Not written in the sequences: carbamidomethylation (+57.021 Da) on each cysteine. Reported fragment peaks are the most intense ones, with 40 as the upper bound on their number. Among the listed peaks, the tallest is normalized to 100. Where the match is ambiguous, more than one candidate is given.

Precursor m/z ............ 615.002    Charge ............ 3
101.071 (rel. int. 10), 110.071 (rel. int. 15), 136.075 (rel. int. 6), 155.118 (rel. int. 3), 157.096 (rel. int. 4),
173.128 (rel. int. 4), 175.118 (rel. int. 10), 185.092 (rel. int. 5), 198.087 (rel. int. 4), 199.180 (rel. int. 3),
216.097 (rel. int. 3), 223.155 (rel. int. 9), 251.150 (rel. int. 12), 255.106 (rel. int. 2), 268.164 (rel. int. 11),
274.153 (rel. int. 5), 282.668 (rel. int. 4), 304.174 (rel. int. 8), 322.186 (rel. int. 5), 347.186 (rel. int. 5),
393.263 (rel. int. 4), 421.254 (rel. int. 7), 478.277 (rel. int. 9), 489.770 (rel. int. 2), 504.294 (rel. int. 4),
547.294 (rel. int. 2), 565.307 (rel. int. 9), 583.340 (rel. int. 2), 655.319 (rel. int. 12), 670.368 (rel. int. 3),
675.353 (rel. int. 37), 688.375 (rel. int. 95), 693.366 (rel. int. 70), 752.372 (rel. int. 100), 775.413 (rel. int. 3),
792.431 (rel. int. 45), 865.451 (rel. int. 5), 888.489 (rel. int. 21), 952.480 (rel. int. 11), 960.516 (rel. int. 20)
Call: HIAVGSQVVSIPSFM(+15.99)VR
Match probability: 99%
Other possibilities: none found
Modifications: oxidation on M15; Monoisotopic mass: 1841.9822 Da; Share of listed intensity explained: 93%; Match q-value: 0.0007; Residues whose order the peaks leave open: H1-I2, S13-V16
Fragment matches:
ion	m/z
imm(Q)	101.071
imm(H)	110.071
int(VG)	157.096
y1	175.118
int(PS)	185.092
int(SQ-H2O)	198.087
int(SQ)	216.097
a2	223.155
b2	251.150
b6-H2O++	274.153
b3-H2O	304.174
b3	322.186
b7++	347.186
b4	421.254
b5	478.277
b10++	489.770
y4-CH4SO	504.294
b6-H2O	547.294
b6	565.307
y5	655.319
b7-H2O	675.353
y6-CH4SO	688.375
b7	693.366
y6	752.372
b8-NH3	775.413
b8	792.431
y7	865.451
y8-CH4SO	888.489
y8	952.480
b10-H2O	960.516

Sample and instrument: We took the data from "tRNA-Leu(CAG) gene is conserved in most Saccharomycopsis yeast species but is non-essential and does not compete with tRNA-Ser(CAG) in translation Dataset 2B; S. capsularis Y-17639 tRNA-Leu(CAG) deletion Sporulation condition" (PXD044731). This sample is of Saccharomycopsis capsularis origin. Sample conditions: strain: NRRL Y-17639; genotype: tRNA-Leu(CAG) deletion; material: cells; treatment: sporulation condition; medium: YM agar; time: 24 days at 25 °C. Proteolytic enzyme: trypsin. Spectra from Q Exactive. Where isotope peaks gave a fragment's charge, it was converted to its singly charged m/z.